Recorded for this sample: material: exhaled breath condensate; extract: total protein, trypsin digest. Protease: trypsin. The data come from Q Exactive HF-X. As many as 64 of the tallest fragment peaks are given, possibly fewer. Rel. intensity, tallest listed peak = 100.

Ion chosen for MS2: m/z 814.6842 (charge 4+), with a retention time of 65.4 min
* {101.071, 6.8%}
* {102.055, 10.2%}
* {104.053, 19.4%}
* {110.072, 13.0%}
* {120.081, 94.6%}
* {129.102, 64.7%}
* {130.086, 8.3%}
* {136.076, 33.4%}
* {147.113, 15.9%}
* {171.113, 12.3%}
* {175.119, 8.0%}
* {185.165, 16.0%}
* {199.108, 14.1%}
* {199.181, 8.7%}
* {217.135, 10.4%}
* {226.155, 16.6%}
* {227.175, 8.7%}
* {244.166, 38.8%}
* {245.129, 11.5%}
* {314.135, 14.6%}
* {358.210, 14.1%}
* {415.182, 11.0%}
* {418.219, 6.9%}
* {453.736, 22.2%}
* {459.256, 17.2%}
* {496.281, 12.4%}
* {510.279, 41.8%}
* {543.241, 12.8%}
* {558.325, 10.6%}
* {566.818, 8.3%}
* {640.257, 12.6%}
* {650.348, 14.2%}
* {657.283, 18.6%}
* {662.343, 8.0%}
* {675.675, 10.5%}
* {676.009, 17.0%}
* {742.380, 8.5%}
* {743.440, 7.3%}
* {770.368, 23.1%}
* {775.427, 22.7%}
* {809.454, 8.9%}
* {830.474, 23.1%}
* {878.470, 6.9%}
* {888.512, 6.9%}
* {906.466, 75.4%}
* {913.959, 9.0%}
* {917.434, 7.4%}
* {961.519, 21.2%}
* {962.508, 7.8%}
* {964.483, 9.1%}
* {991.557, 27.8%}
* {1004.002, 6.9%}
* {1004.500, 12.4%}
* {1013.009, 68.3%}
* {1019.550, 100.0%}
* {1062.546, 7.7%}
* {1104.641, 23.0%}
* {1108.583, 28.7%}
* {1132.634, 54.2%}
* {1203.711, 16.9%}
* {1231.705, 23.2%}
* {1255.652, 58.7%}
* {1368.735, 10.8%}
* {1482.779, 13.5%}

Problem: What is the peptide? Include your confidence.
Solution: FNRPFLMIIVPTDTQNIFFMSK(cam)VTNPK - 90%

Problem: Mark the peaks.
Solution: 147.113 (y(1)), 244.166 (y(2)), 358.210 (y(3)), 459.256 (y(4)), 558.325 (y(5)), 743.440 (y(6)), 830.474 (y(7)), 961.519 (y(8)), 1108.583 (y(9)), 1255.652 (y(10)), 1368.735 (y(11)), 1482.779 (y(12)), 913.959 (y(15)²⁺), 964.483 (y(16)²⁺), 1013.009 (y(17)²⁺), 675.675 (y(17)³⁺), 1062.546 (y(18)²⁺), 418.219 (b(3)), 662.343 (b(5)), 775.427 (b(6)), 906.466 (b(7)), 453.736 (b(7)²⁺), 1019.550 (b(8)), 510.279 (b(8)²⁺), 1132.634 (b(9)), 566.818 (b(9)²⁺), 1231.705 (b(10)), 129.102 (y(1)-H2O), 130.086 (y(1)-NH3), 226.155 (y(2)-H2O), 1004.002 (y(17)-H2O²⁺), 1004.500 (y(17)-NH3²⁺), 878.470 (b(15)-H2O²⁺), 991.557 (a(8)), 1104.641 (a(9)), 1203.711 (a(10)), 171.113 (internal PT-CO), 199.108 (internal PT), 199.181 (internal II-CO), 217.135 (internal PF-CO), 227.175 (internal II), 245.129 (internal PF), 314.135 (internal PTD), 415.182 (internal PTDT), 543.241 (internal PTDTQ), 657.283 (internal PTDTQN), 101.071 (imm. Q), 104.053 (imm. M), 120.081 (imm. F), 676.009 (y(17)³⁺+i)